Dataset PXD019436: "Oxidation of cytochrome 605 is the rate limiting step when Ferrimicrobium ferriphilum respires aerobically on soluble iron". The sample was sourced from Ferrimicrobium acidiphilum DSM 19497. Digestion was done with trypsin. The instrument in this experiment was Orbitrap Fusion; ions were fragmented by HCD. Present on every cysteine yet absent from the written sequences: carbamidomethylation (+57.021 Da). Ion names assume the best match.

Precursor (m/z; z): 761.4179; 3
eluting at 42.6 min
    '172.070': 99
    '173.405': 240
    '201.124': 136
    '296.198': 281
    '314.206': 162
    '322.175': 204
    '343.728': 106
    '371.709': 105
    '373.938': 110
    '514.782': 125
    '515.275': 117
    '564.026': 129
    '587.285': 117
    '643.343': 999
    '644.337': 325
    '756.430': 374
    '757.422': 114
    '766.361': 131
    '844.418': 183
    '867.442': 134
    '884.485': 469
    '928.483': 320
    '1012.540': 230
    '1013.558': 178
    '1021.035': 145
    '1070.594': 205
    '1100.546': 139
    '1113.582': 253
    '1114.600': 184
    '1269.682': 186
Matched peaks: 201.124 b2, 296.198 b3-H2O, 314.206 b3, 322.175 y5++, 587.285 internal PTGM[+15.9949]AL, 643.343 y5, 756.430 y6, 884.485 y7, 928.483 y17++, 1012.540 y8, 1070.594 b11, 1113.582 y9, 1269.682 y11
Match: VTILPTGM[+15.9949]ALGVTQQLPLEER
Chance of being right: 0.99
Competing matches: none
Mods: oxidation on M8 | Chemical formula: C100H172N26O32S | Theoretical neutral mass: 2281.2352 Da | Precursor mass error: -1.4 ppm | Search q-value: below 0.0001 | Taxon: Ferrimicrobium acidiphilum | Neutral mass: 2281.232 Da | Order taken from the database: V1-T2, P5-L10, P17-R21